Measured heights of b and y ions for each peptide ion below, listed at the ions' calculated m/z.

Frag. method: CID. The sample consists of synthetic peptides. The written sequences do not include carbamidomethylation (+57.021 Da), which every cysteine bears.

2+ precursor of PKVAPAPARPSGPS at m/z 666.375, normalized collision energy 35
226.155 60 b2
325.223 100 b3
384.704 10 y8++
396.261 240 b4
444.209 20 y5
468.749 30 y10++
493.313 10 b5
504.267 10 y11++
536.817 20 b11++
564.350 70 b6
565.327 30 b12++
600.310 20 y6
613.854 40 b13++
617.849 50 y13++
768.400 180 y8
839.437 40 y9
888.541 20 b9
936.490 999 y10
1007.527 300 y11
1106.595 230 y12

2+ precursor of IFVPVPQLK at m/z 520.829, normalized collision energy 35
261.160 400 b2
341.218 30 y6++
360.228 350 b3
390.753 210 y7++
457.281 20 b4
485.308 40 y4
556.349 20 b5
681.429 999 y6
780.498 230 y7
781.461 100 b7

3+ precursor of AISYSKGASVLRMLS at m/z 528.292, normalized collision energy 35
185.128 70 b2
272.160 20 b3
310.183 10 y5++
359.718 20 y6++
403.234 20 y7++
438.752 20 y8++
467.263 20 y9++
482.759 40 b10++
506.276 40 y4
539.301 20 b11++
574.826 40 y11++
617.351 30 b12++
619.360 90 y5
656.358 50 y12++
682.871 110 b13++
699.874 999 y13++
707.372 20 b7
718.428 10 y6
739.413 350 b14++
778.409 10 b8
865.441 10 b9

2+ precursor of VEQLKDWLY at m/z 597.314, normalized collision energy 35
182.081 250 y1
229.118 120 b2
295.165 120 y2
299.682 10 b5++
357.177 160 b3
450.235 50 b7++
470.261 220 b4
481.245 40 y3
483.258 170 y7++
506.777 509 b8++
547.779 30 y8++
713.383 50 b6
724.366 190 y5
837.451 150 y6
899.462 270 b7
965.509 250 y7
1012.546 999 b8

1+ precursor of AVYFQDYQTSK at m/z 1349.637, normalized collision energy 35
463.251 270 y4
481.245 100 b4
609.303 270 b5
626.314 999 y5
724.330 390 b6
741.341 480 y6
869.400 220 y7
887.393 210 b7
1015.452 90 b8
1016.468 679 y8
1116.500 70 b9
1179.532 200 y9
1203.532 30 b10

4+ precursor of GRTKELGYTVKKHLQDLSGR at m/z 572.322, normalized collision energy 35
175.119 40 y1
214.130 40 b2
232.140 50 y2
286.661 40 b5++
302.500 10 b8+++
315.178 30 b3
319.172 100 y3
338.175 30 y6++
343.203 160 b6++
351.865 20 y9+++
369.205 10 b10+++
371.714 50 b7++
394.717 110 y7++
427.586 90 y11+++
432.257 470 y4
443.272 250 b4
453.246 140 b8++
454.602 70 b12+++
461.269 220 y12+++
463.246 519 y8++
500.288 130 b13+++
503.769 80 b9++
515.623 140 y13+++
527.294 280 y9++
534.630 220 y14+++
537.982 539 b14+++
547.283 589 y5
553.304 140 b10++
580.669 90 b15+++
591.341 460 y10++
615.339 120 y16+++
617.351 170 b11++
619.011 310 b16+++
640.875 549 y11++
656.706 70 b17+++
658.037 210 y17+++
675.342 609 y6
681.399 310 b12++
685.399 180 b6
691.399 999 y12++
704.724 100 b19+++
742.421 240 b7
743.754 90 y19+++
749.928 60 b13++
772.931 370 y13++
788.426 300 y7
801.442 559 y14++
806.470 100 b14++
857.984 70 y15++
870.499 30 b15++
905.484 90 b8
922.505 30 y16++
925.485 260 y8
928.013 60 b16++
1006.532 10 b9
1053.580 70 y9
1105.600 50 b10
1181.675 10 y10
1233.695 10 b11

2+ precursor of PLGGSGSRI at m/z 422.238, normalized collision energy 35
211.144 220 b2
268.166 40 b3
325.187 30 b4
356.690 40 b8++
373.711 30 y8++
375.235 10 y3
412.219 50 b5
432.257 50 y4
519.289 40 y5
576.310 70 y6
633.331 999 y7
746.416 110 y8

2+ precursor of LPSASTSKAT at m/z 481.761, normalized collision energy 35
191.103 40 y2
211.144 120 b2
298.176 50 b3
319.198 20 y3
369.213 110 b4
376.693 30 y8++
386.714 20 b8++
406.230 70 y4
422.232 200 b9++
425.219 999 y9++
456.245 40 b5
507.277 60 y5
557.293 20 b6
594.309 200 y6
644.325 30 b7
665.346 80 y7
752.378 320 y8
772.420 150 b8
843.457 80 b9
849.431 80 y9